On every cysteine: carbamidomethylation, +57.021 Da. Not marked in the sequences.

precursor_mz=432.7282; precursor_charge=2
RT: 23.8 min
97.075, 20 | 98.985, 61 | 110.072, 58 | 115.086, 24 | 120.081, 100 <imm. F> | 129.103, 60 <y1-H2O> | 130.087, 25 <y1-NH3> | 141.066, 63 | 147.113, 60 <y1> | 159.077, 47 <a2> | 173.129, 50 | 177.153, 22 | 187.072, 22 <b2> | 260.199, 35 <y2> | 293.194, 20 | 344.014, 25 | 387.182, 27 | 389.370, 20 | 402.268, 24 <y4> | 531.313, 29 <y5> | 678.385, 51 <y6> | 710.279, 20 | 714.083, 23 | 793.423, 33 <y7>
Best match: ADFEAALK
Reliability: almost certain, 99%
Other candidates: n/a
Chemical formula: C39H61N9O13; Intensity explained: 53%; Backbone bonds with an ion: 6 of 7

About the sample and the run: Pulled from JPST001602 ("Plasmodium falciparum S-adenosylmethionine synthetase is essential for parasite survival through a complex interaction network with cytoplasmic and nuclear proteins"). Sample details: organism: Plasmodium falciparum; strain: NF54; extract: streptavidin pull-down of biotinylated proteins; method: nanoLC-MS/MS Orbitrap Exploris 480 DDA positive mode. The proteins had been digested by trypsin. Fragmentation: HCD.